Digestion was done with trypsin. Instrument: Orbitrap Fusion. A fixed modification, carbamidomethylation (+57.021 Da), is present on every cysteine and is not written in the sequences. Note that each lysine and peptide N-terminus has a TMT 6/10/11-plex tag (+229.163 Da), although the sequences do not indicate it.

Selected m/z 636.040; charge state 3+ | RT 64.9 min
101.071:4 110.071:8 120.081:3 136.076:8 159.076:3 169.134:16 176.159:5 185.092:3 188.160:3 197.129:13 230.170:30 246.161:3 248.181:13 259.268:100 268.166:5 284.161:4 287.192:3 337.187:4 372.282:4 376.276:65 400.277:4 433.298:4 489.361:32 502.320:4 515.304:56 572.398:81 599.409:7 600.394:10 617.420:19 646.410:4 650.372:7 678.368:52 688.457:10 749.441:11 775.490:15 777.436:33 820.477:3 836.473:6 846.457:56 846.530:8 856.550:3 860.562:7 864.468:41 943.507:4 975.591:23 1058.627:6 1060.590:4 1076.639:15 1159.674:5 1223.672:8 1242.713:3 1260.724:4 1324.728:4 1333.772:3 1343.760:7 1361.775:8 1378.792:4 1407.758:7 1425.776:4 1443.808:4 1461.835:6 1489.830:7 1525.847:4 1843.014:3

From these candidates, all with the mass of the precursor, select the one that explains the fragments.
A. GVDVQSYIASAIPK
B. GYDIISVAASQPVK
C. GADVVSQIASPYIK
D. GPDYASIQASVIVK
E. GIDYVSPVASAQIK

GIDYVSPVASAQIK (E). For the b and y ions, the match counts are 2 for A, 4 for B, 3 for C, 2 for D and 13 for E.

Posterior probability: 99%
Ion assignments:
- y1, 376.276
- y2, 489.361
- y3, 617.420
- y4, 688.457
- y5, 775.490
- y6, 846.530
- b1, 287.192
- b2, 400.277
- b3, 515.304
- b4, 678.368
- b5, 777.436
- b6, 864.468
- b8, 1060.590
- y3-H2O, 599.409
- y3-NH3, 600.394
- b6-H2O, 846.457
- b7-H2O, 943.507
- a2, 372.282
- a4, 650.372
- a5, 749.441
- a6, 836.473
- int. AS, 159.076
- int. PV-CO, 169.134
- int. SP, 185.092
- int. PV, 197.129
- int. PVA, 268.166
- int. VSP, 284.161
- Imm-Q, 101.071
- Imm-Y, 136.076
- tag ion, 230.170